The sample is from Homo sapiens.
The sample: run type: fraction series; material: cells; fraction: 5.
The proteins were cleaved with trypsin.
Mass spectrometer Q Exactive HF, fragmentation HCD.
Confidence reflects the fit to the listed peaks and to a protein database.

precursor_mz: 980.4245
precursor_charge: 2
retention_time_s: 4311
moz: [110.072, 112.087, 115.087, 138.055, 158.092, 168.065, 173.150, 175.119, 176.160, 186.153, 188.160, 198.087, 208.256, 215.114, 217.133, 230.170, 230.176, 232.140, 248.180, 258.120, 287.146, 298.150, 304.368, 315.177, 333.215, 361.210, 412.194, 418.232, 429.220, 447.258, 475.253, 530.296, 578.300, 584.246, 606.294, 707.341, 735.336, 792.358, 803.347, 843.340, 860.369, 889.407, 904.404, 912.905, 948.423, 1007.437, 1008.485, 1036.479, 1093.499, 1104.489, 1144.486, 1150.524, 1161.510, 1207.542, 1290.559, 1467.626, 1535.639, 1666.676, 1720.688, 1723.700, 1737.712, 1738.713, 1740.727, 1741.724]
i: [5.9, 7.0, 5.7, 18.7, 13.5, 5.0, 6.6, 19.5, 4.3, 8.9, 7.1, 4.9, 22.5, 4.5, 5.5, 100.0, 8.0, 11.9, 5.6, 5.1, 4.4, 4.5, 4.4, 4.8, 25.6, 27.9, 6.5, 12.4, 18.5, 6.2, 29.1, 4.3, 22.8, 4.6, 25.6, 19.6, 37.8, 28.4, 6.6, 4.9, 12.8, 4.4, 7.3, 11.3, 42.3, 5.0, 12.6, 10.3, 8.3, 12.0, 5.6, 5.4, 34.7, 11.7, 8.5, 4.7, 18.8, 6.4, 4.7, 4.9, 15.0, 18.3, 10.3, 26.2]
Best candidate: (tmt)-MGGMEGPFGGGMENM(ox)GR
Reliability: 0.75
Also possible: (tmt)-MGGMEGPFGGGM(ox)ENMGR - 0.25
Source protein: Heterogeneous nuclear ribonucleoprotein M (HNRNPM, P52272) | Location: 346-362 | Taxon: Homo sapiens | Measured neutral mass: 1958.834 Da
Identified fragments (top candidate):
112.09 Imm-R-NH3
158.09 y1-NH3
175.12 y1
215.11 y2-NH3
230.17 cleaved tag
232.14 y2
315.18 y3-CH4SO
333.22 a1
361.21 b1
418.23 b2
429.22 y4-CH4SO
447.26 a3
475.25 b3
578.30 a4
606.29 b4
707.34 a5
735.34 b5
792.36 b6
803.35 y8-CH4SO
860.37 y9-CH4SO
889.41 b7
948.42 parent-CH4SO^2
1007.44 y10-CH4SO
1008.49 a8
1036.48 b8
1093.50 b9
1104.49 y11-CH4SO
1150.52 b10
1161.51 y12-CH4SO
1207.54 b11
1290.56 y13-CH4SO
1467.63 b13
1535.64 y16-CH4SO